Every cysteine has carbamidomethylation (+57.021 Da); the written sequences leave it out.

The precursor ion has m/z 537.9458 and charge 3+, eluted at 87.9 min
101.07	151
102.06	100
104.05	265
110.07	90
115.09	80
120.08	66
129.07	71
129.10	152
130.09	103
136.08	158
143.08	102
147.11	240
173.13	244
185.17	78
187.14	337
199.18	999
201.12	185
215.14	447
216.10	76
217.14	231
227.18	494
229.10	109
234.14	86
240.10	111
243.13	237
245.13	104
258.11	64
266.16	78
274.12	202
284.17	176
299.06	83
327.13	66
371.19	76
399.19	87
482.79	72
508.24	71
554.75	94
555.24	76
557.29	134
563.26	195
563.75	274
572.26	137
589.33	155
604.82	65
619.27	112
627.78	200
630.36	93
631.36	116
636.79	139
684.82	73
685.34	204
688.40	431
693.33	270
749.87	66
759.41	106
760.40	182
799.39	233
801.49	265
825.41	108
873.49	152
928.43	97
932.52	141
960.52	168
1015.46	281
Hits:
#1 LLLEQSENGACLHK, 0.99
Modified residues: only the fixed ones
Formula: C68H114N20O23S
Calculated mass: 1610.8086 Da
Precursor mass error: +4.3 ppm
Protein match: Beta-1,4 N-acetylgalactosaminyltransferase 2 (B4GALNT2, Q8NHY0)
Position in protein: 439-452
Species: Homo sapiens
Order not fixed by the main ion series: G9-A10, C11-L12
Fragment annotation: Imm-Q at 101.07; Imm-E at 102.06; Imm-H at 110.07; internal GA at 129.07; y1-H2O at 129.10; y1-NH3 at 130.09; y1 at 147.11; a2 at 199.18; internal LE-CO at 215.14; internal QS at 216.10; b2 at 227.18; internal EQ-H2O at 240.10; internal LE at 243.13; internal EQ at 258.11; y2-H2O at 266.16; internal CL at 274.12; y2 at 284.17; internal LEQ at 371.19; y9^2 at 508.24; y4 at 557.29; y10-H2O^2 at 563.26; y10-NH3^2 at 563.75; y10^2 at 572.26; y11-H2O^2 at 627.78; y11^2 at 636.79; y12-NH3^2 at 684.82; y6 at 685.34; y12^2 at 693.33; y13^2 at 749.87; y7 at 799.39; y8 at 928.43; y9 at 1015.46

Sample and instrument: The biological material was derived from Homo sapiens. Sample details: material: colorectal tissue, microdissected cells (FFPE); clinical group: normal mucosa. Peptides were generated by digestion with trypsin. The spectra were recorded with HCD fragmentation.